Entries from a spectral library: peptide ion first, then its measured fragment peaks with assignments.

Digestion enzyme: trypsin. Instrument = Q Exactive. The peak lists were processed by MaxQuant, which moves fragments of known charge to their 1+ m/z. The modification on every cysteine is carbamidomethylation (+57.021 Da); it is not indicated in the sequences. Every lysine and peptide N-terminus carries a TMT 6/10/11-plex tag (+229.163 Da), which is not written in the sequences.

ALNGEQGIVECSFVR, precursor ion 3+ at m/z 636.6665
120.081	2225 [Imm-F]
133.043	635 [Imm-C(cam)]
136.076	877
143.118	1289 [internal GI-CO]
158.093	1691 [y1-NH3]
171.113	600 [internal GI]
175.119	6640 [y1]
186.087	1222 [internal QG]
187.071	1047 [internal GE]
201.123	904 [internal VE-CO]
219.149	701
229.118	1074 [internal VE]
230.170	4868 [cleaved tag]
235.108	664 [internal SF]
240.098	721
248.181	2702
257.161	1172 [y2-NH3]
273.212	1511 [a1]
274.187	1019 [y2]
301.207	5087 [b1]
359.102	951
359.213	864
376.276	853
377.128	1004 [internal CSF-H2O]
386.296	1064 [a2]
395.138	1077 [internal CSF]
401.287	1888
404.229	674 [y3-NH3]
414.291	6249 [b2]
421.256	1019 [y3]
431.318	641
500.340	800 [a3]
508.288	1961 [y4]
528.334	6352 [b3]
529.319	839
540.337	1261
557.361	868 [a4]
567.346	627 [b4-H2O]
585.356	8017 [b4]
590.307	655
621.309	705
657.377	662
661.345	1249
668.319	5390 [y5]
686.404	4104 [a5]
696.388	683 [b5-H2O]
697.371	672 [b5-NH3]
714.398	8466 [b5]
731.425	931
779.351	850 [y6-H2O]
797.361	6074 [y6]
814.462	978 [a6]
842.457	3164 [b6]
871.475	1041
872.476	1598
882.451	881 [b7-NH3]
896.429	9042 [y7]
899.479	9999 [b7]
984.563	906
1009.513	981 [y8]
1066.535	2612 [y9]
1114.627	2452
1506.773	798
1634.831	651
Estimated probability: 0.99

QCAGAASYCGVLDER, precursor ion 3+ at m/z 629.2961
120.081	2428
133.043	1339 [Imm-C(cam)]
136.076	7841 [Imm-Y]
158.093	1140 [y1-NH3]
173.150	636
175.119	5039 [y1]
176.160	895
181.097	777
186.153	573
188.160	857
213.087	521
218.060	632 [internal CG]
223.108	1095
230.170	9999 [cleaved tag]
248.181	9408
249.647	558
269.125	646
270.109	582
272.173	576
286.151	556 [y2-H2O]
287.135	590 [y2-NH3]
304.162	7826 [y2]
317.128	1354 [internal CGV]
329.238	577
330.233	554 [a1]
358.229	1930 [b1]
376.276	4262
416.261	509
419.189	727 [y3]
482.309	1594
490.320	574
518.260	1891 [b2]
532.273	1108 [y4]
536.307	1213
561.303	548 [a3]
574.323	760
589.297	2370 [b3]
594.825	991
600.355	685
646.319	7016 [b4]
688.361	4834 [y6]
717.356	5034 [b5]
741.398	491
750.351	493
774.402	518
774.471	1072
775.406	1102
788.393	2281 [b6]
842.483	1449
848.394	2242 [y7]
857.414	1974 [b7-H2O]
875.425	1538 [b7]
943.596	540
1011.456	742 [y8]
1099.473	561
1123.554	585
1257.597	987
1257.716	1005
1285.791	492
1310.815	888
1315.698	846
1365.697	1780
1478.780	602
1690.831	523
Estimated probability: 0.99

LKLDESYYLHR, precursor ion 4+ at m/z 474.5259
120.081	1344
136.076	7504 [Imm-Y]
138.066	390
173.149	645
175.119	2522 [y1]
176.160	393
209.140	386
211.023	1262
223.156	905
224.114	437
230.170	5956 [cleaved tag]
235.083	1048
248.181	9999
251.149	1255
252.109	1594
273.134	420
301.129	768
303.223	5732
312.177	845 [y2]
315.259	492 [a1]
330.234	511
343.254	1090 [b1]
350.759	598 [b2²⁺]
358.229	2187
364.239	702
365.193	881
375.255	2917
376.236	516
376.276	3203
402.291	834
414.213	1168 [internal YLH]
425.262	1528 [y3]
440.254	623
447.313	3418
458.292	635
463.308	1423
471.313	1005
486.287	6127
557.324	3681
557.385	532
558.347	737
560.396	455
563.846	522 [b6-H2O²⁺]
572.342	1075
586.857	580
588.325	1600 [y4]
600.368	1446
655.387	2284
763.428	695
770.435	2103
862.473	930
890.467	1374
907.494	2678
928.623	4419 [b4]
1003.551	566
1020.580	939
1029.670	739 [a5]
1057.663	2932 [b5]
1116.701	1222 [a6]
1133.661	569
1144.698	1899 [b6]
1200.699	2463
1279.765	866
1308.759	556
Estimated probability: 0.99

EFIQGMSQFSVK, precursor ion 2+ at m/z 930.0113
120.081	1055 [Imm-F]
136.076	1263
173.150	464
175.119	925
176.160	562
186.153	536
188.160	1087
216.098	343 [internal SQ]
229.167	219
230.170	9999 [cleaved tag]
233.165	307
244.093	355
248.181	1197
287.192	419
301.207	286
303.177	387
329.238	242
331.217	2165 [a1]
359.213	6108 [b1]
372.280	485
376.276	5244 [y1]
400.275	502
457.297	415
463.306	496
473.328	295
475.344	923 [y2]
477.323	457
478.286	1738 [a2]
491.281	382
506.281	5424 [b2]
556.366	337
562.282	275
562.376	1863 [y3]
590.325	314
591.371	1090 [a3]
604.296	2127
604.365	622
619.365	2568 [b3]
636.391	503
677.441	283
696.940	231
709.444	1377 [y4]
719.427	496 [a4]
736.423	309
747.423	2751 [b4]
767.359	1481
804.444	1761 [b5]
807.456	243
897.977	345
907.492	266 [a6]
924.535	869 [y6]
935.438	712
935.484	414 [b6]
1022.516	664 [b7]
1039.544	285
1055.573	280 [y7]
1112.595	936 [y8]
1150.573	533 [b8]
1223.625	294 [y9-NH3]
1240.652	472 [y9]
1297.644	278 [b9]
1701.882	931
1841.067	1326
1859.015	2032 [precursor]
Estimated probability: 0.99

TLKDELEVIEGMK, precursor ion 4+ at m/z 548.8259
120.081	659
136.076	373
159.092	136
172.072	147
175.119	227
175.157	114
176.160	143
185.165	133
188.160	104
215.139	175 [internal EL-CO]
230.170	1554 [cleaved tag]
243.134	177 [internal EL]
248.181	868
285.156	116
315.260	127
331.218	147 [b1]
343.254	230
376.276	2676 [y1]
444.303	184 [b2]
472.297	853
507.317	652 [y2]
515.340	191
543.335	1230
564.338	2527 [y3]
603.300	162
604.367	119
656.419	584
675.370	493 [y4-H2O]
693.381	1586 [y4]
759.460	106
801.560	212 [b3]
806.466	209 [y5]
916.588	2344 [b4]
1017.636	413 [a5]
1045.630	4047 [b5]
1071.611	122
1130.631	554 [y8-NH3]
1130.719	759 [a6]
1158.714	2878 [b6]
1243.770	177
1259.762	2517 [a7]
1269.748	133 [b7-H2O]
1287.757	9999 [b7]
1340.818	123
1358.830	702 [a8]
1386.826	1546 [b8]
1412.722	231
1499.910	142 [b9]
1541.765	113
1688.832	157
Estimated probability: 0.99